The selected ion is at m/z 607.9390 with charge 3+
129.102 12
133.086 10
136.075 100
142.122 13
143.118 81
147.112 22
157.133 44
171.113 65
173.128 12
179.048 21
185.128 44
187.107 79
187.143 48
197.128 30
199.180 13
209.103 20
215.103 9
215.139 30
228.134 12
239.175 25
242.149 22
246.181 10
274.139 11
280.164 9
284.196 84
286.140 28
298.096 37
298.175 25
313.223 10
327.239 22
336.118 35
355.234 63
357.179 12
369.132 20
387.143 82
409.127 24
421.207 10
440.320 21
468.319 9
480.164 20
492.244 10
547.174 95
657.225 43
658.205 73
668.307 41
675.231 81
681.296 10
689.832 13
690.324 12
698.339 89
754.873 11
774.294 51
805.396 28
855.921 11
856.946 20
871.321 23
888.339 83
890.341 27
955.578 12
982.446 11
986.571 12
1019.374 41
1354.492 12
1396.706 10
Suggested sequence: GLLALGDYMNVQC(cam)HAC(cam)
Confidence: firm
Competing matches: none in contention
Elemental formula: C76H120N22O24S3
Mass error: -3.1 ppm
Protein's organism: Homo sapiens
Stretches of unproven order: G1-L2, G6-Y8, H14-A15
Fragment assignments: 136.075 [immonium Y], 143.118 [a2+], 157.133 [int(LA-CO)], 171.113 [b2+], 179.048 [y1+], 185.128 [int(LA)], 209.103 [int(HA)], 228.134 [int(VQ)], 242.149 [int(ALG)], 284.196 [b3+], 286.140 [int(LGD)], 298.096 [int(C(cam)H)], 327.239 [a4+], 336.118 [int(GDY)], 355.234 [b4+], 369.132 [y3-H2O+], 387.143 [y3+], 440.320 [a5+], 468.319 [b5+], 547.174 [y4+], 658.205 [y5-NH3+], 675.231 [y5+], 774.294 [y6+], 871.321 [y7-NH3+], 888.339 [y7+], 1019.374 [y8+], 1354.492 [y11+]

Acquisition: The specimen is from Homo sapiens. Dissociation method: HCD.